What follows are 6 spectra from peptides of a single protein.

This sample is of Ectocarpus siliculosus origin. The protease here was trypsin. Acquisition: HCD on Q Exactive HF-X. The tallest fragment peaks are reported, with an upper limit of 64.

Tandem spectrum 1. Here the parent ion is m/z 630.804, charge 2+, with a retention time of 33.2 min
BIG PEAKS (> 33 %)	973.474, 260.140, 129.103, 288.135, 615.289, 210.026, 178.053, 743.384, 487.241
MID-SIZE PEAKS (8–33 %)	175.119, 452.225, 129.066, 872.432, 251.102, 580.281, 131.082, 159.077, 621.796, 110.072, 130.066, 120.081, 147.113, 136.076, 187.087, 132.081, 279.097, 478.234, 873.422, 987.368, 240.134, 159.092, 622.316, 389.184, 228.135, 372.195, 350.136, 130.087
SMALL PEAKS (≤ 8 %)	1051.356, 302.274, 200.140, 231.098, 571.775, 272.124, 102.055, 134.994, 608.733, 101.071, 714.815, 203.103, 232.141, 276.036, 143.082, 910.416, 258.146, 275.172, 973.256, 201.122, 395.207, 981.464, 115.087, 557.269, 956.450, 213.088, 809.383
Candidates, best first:
- TWTEKYGYGR 0.99
Identified fragments:
ion	m/z
y1	175.119
y2	232.141
y3	395.207
y4	452.225
y5	615.289
y6	743.384
y6^2	372.195
y7	872.432
y8	973.474
y8^2	487.241
y9^2	580.281
b2	288.135
b3	389.184
b6	809.383
y8-17	956.450
y8-18^2	478.234
a2	260.140
precursor-18^2	621.796
internal-TE-28	203.103
internal-TE-18	213.088
internal-TE	231.098
internal-EK-18	240.134
internal-EK	258.146
imm E	102.055
imm Y	136.076
imm W	159.092

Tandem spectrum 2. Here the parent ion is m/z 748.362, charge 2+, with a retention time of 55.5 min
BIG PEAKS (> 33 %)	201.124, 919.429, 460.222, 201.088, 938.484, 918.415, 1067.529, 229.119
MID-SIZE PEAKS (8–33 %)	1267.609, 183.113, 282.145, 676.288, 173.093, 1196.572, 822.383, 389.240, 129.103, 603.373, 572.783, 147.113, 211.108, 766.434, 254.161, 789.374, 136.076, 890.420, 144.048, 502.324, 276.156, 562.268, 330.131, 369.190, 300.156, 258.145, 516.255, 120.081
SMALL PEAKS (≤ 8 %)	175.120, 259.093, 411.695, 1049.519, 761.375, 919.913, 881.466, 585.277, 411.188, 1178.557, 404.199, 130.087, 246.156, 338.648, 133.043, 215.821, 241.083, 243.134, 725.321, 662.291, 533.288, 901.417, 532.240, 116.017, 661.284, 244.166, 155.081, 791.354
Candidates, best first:
- EVAEEGDYTLLEK 0.99
Identified fragments:
ion	m/z
y1	147.113
y2	276.156
y3	389.240
y4	502.324
y5	603.373
y6	766.434
y7	881.466
y8	938.484
y9	1067.529
y10	1196.572
y11	1267.609
b2	229.119
b3	300.156
y1-18	129.103
y1-17	130.087
y2-18	258.145
y9-18	1049.519
y10-18	1178.557
b2-18	211.108
b3-18	282.145
b4-18	411.188
a2	201.124
internal-AE-28	173.093
internal-AE	201.088
internal-EE-18	241.083
internal-LE	243.134
internal-EE	259.093
internal-AEE	330.131
imm Y	136.076

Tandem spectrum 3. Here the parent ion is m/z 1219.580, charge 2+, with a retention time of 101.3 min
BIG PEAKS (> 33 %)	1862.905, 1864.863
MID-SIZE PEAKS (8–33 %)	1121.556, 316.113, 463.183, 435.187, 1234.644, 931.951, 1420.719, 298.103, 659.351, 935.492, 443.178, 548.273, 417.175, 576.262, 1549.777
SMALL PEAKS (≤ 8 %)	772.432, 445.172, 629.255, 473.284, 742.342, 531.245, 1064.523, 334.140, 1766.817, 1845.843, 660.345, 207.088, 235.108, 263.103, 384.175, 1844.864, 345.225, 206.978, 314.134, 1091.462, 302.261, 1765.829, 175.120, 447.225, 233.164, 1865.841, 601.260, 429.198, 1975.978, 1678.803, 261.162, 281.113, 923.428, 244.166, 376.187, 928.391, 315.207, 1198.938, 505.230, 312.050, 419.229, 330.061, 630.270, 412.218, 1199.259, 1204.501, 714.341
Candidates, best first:
- EADFIPSEEWLGEYLGEQGLR 0.99
Identified fragments:
ion	m/z
y1	175.120
y3	345.225
y4	473.284
y6	659.351
y7	772.432
y8	935.492
y9	1064.523
y10	1121.556
y11	1234.644
y12	1420.719
y13	1549.777
y14	1678.803
y15	1765.829
y16	1862.905
y16^2	931.951
y17	1975.978
b3	316.113
b4	463.183
b5	576.262
b10	1204.501
y16-18	1844.864
y16-17	1845.843
y16-17^2	923.428
b3-18	298.103
b4-18	445.172
b7-18	742.342
a4	435.187
a5	548.273
internal-FI-28	233.164
internal-DF-28	235.108
internal-FI	261.162
internal-DF	263.103
internal-PSE	314.134
internal-ADF	334.140
internal-DFI	376.187
internal-PSEE	443.178
internal-ADFI	447.225
internal-PSEEW	629.255

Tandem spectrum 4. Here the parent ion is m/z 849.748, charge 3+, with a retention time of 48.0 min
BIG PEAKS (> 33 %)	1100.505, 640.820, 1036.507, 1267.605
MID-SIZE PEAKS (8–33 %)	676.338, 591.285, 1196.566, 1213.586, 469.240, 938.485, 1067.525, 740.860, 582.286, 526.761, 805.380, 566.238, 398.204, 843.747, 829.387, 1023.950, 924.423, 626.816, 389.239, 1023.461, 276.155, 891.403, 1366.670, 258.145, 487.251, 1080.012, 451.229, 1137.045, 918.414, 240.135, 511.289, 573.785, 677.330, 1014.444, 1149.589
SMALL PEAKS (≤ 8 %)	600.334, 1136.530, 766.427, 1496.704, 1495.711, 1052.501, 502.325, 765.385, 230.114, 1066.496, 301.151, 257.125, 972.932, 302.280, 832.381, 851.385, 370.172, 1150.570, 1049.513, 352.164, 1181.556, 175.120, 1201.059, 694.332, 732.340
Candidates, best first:
- YRMDKTEKEVAEEGDYTLLEK 0.99
Identified fragments:
ion	m/z
y2	276.155
y3	389.239
y4	502.325
y6	766.427
y8	938.485
y9	1067.525
y10	1196.566
y11	1267.605
y12	1366.670
y13	1495.711
b4	566.238
b5	694.332
b7	924.423
b8	1052.501
b8^2	526.761
b9	1181.556
b9^2	591.285
b10^2	640.820
b11^2	676.338
b12^2	740.860
b13^2	805.380
b15^2	891.403
b16^2	972.932
b17^2	1023.461
b18^2	1080.012
b19^2	1136.530
b20^2	1201.059
y2-18	258.145
y9-18	1049.513
b9-18^2	582.286
b12-17^2	732.340
b17-18^2	1014.444
precursor-18^3	843.747
y13 M+1	1496.704

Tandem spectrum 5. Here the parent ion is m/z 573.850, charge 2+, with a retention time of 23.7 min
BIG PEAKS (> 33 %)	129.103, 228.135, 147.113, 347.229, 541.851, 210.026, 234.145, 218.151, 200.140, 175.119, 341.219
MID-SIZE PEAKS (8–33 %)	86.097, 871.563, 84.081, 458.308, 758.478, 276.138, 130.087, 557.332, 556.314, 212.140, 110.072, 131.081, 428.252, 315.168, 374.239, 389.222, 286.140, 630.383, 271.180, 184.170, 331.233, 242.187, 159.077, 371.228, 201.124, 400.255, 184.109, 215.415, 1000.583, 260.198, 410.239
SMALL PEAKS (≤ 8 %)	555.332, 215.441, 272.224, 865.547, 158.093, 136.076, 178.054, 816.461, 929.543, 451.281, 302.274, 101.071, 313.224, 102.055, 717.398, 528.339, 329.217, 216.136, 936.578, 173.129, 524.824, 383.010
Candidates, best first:
- M(ox)KLKAEVLAK 0.99
Identified fragments:
ion	m/z
y1	147.113
y2	218.151
y3	331.233
y6	630.383
y7	758.478
y8	871.563
b2	276.138
b3	389.222
b6	717.398
b7	816.461
b8	929.543
b9	1000.583
y1-18	129.103
y1-17	130.087
y2-18	200.140
y2-17	201.124
y3-18	313.224
y7-17^2	371.228
b2-64	212.140
b8-64	865.547
precursor-64^2	541.851
internal-KAEV	428.252
imm K-17	84.081
imm L/I	86.097
imm E	102.055

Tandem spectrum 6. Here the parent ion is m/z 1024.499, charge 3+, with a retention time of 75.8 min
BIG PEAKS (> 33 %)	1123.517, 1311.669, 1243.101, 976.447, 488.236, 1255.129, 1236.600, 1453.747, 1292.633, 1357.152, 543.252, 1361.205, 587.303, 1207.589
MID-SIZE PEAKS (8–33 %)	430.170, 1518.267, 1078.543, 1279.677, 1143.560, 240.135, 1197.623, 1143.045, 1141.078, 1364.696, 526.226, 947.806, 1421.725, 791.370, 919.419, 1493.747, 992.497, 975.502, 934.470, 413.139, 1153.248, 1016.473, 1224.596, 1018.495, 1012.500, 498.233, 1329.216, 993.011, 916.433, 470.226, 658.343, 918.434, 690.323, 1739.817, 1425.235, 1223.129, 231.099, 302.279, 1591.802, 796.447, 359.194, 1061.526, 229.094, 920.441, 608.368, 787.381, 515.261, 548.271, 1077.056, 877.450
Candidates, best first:
- TEKEVAEEGDYTLLEKIFGQTSNNAER 0.99
Identified fragments:
ion	m/z
y6	690.323
y7	791.370
y8	919.419
y9	976.447
y10	1123.517
y11	1236.600
y12	1364.696
y13	1493.747
y17^2	992.497
y19^2	1078.543
y20^2	1143.045
y21^2	1207.589
y22^2	1243.101
y23^2	1292.633
y24^2	1357.152
y25^3	947.806
b2	231.099
b3	359.194
b4	488.236
b5	587.303
b6	658.343
b7	787.381
b8	916.433
b16^2	918.434
b19^2	1077.056
b20^2	1141.078
b4-18	470.226
precursor-18^3	1018.495
internal-NN	229.094

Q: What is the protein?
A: RxLR effector protein (Esi_0022_0100, D8LIG5).

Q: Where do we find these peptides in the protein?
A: EADFIPSEEWLGEYLGEQGLR (51-71), YRMDKTEKEVAEEGDYTLLEK (72-92), TEKEVAEEGDYTLLEKIFGQTSNNAER (77-103), EVAEEGDYTLLEK (80-92), MKLKAEVLAK (104-113), TWTEKYGYGR (125-134).

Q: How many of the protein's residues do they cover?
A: Coverage: 73 of 232 residues, 31%.